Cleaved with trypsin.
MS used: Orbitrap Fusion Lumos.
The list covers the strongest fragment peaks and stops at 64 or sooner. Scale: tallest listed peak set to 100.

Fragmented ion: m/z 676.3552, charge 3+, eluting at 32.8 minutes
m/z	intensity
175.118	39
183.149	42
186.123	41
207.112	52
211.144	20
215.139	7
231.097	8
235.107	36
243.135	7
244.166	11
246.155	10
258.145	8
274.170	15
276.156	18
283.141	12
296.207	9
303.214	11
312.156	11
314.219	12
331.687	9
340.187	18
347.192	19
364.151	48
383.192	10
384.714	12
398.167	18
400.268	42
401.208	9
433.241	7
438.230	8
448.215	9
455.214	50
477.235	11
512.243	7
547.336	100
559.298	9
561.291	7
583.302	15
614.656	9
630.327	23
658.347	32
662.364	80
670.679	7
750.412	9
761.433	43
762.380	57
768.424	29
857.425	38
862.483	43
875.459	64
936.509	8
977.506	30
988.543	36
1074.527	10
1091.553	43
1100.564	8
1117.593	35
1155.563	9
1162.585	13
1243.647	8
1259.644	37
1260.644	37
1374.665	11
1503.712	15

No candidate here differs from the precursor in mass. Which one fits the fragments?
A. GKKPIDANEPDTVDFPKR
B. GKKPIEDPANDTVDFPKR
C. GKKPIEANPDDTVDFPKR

Best fit: B
b and y ions matched to peaks: 15 for A, 24 for B and 16 for C.

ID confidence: very high
Matched peaks: [(175.12, "y1"), (183.15, "int(PI-CO)"), (186.12, "b2"), (211.14, "int(PI)"), (215.14, "int(IE-CO)"), (243.14, "int(IE)"), (274.17, "y4(2+)"), (283.14, "int(PAN)"), (296.21, "b3-H2O"), (303.21, "y2"), (314.22, "b3"), (331.69, "y5(2+)"), (340.19, "int(PIE)"), (384.71, "b7(2+)"), (398.17, "int(DPAN)"), (400.27, "y3"), (433.24, "b8(2+)"), (455.21, "int(PIED)"), (547.34, "y4"), (583.30, "b11(2+)"), (630.33, "y11(2+)"), (662.36, "y5"), (670.68, "precursor-NH3(3+)"), (750.41, "b7-H2O"), (761.43, "y6"), (768.42, "b7"), (857.43, "y15(2+)"), (862.48, "y7"), (936.51, "b9"), (977.51, "y8"), (1074.53, "y9-NH3"), (1091.55, "y9"), (1162.59, "y10"), (1259.64, "y11"), (1260.64, "y11 M+1"), (1374.67, "y12"), (1503.71, "y13")]